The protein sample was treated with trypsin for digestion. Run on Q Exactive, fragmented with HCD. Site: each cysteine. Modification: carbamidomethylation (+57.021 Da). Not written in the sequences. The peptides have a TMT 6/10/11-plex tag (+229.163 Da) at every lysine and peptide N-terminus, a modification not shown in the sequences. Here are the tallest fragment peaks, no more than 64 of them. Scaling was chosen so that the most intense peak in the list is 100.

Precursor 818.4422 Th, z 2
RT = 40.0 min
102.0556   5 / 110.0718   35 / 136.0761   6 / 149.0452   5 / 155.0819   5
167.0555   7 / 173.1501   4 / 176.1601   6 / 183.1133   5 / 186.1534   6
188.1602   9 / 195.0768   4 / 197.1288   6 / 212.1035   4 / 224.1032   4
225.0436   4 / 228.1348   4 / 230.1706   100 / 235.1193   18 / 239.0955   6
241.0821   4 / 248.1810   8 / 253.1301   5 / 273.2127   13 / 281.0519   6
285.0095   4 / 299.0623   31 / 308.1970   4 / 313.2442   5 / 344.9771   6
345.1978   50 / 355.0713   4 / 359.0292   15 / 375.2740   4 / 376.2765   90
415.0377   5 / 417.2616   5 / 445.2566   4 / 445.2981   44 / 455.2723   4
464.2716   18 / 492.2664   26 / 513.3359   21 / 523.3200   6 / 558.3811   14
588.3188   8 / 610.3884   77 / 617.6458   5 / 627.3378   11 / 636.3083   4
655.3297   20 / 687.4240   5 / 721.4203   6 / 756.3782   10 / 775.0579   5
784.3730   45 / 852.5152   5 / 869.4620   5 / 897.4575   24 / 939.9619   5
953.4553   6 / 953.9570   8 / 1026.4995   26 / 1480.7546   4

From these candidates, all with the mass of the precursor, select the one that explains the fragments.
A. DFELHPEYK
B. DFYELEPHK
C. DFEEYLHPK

(B)
b and y ion matches: 3 for A, 10 for B and 5 for C.

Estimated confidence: 99%
Fragment assignments: 376.2765 is y1, 513.3359 is y2, 610.3884 is y3, 852.5152 is y5, 345.1978 is b1, 492.2664 is b2, 655.3297 is b3, 784.3730 is b4, 897.4575 is b5, 1026.4995 is b6, 721.4203 is y4-H2O, 464.2716 is a2, 627.3378 is a3, 756.3782 is a4, 869.4620 is a5, 235.1193 is int PH, 102.0556 is imm. E, 110.0718 is imm. H, 136.0761 is imm. Y, 230.1706 is cleaved tag